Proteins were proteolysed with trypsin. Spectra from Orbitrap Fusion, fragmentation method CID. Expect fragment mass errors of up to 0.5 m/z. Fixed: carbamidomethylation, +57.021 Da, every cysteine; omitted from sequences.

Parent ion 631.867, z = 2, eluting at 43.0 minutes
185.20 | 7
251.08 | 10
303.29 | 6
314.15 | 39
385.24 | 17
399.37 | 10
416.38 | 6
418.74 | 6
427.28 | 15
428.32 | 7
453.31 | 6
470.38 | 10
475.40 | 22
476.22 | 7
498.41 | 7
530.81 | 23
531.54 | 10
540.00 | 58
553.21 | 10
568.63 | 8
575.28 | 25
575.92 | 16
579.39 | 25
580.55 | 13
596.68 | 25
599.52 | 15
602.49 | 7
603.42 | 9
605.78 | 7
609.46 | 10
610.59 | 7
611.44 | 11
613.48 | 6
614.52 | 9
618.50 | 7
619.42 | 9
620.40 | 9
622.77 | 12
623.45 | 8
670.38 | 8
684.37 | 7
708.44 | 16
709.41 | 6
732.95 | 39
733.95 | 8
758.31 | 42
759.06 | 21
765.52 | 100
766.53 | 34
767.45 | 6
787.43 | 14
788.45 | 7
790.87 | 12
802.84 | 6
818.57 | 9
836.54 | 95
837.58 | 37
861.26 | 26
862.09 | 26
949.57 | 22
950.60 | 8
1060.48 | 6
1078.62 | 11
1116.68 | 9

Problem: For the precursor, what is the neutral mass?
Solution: 1261.719 Da; that is (m/z − 1.00728) times 2.

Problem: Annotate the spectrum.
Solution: 303.29 is y2 +RK, 416.38 is y3 +L, 579.39 is y4 +Y, 708.44 is y5 +E, 765.52 is y6 +G, 836.54 is y7 +A, 418.74 is y7++, 949.57 is y8 +I, 475.40 is y8++, 1078.62 is y9 +E, 540.00 is y9++, 575.28 is y10++ +A, 185.20 is b2 +LA, 314.15 is b3 +E, 427.28 is b4 +I, 498.41 is b5 +A, 684.37 is b7 +GE, 1116.68 is b10 +YLR, 399.37 is a4 or y3-NH3, 622.77 is precursor-H2O++, 709.41 is y5 M+1, 766.53 is y6 M+1, 837.58 is y7 M+1, 950.60 is y8 M+1

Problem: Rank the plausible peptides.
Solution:
1. LAEIAGEYLRK 95%

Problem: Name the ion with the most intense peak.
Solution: The ion at m/z 765.52 is y6, corresponding to the last 6 residues (GEYLRK), charge 1+.

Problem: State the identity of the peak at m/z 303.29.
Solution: The m/z 303.29 peak is y2, meaning the last 2 residues (RK), charge 1+.

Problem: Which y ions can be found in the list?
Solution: y2, y3, y4, y5, y6, y7, y8, y9 and y10.

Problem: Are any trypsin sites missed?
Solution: Uncut after R10; total 1.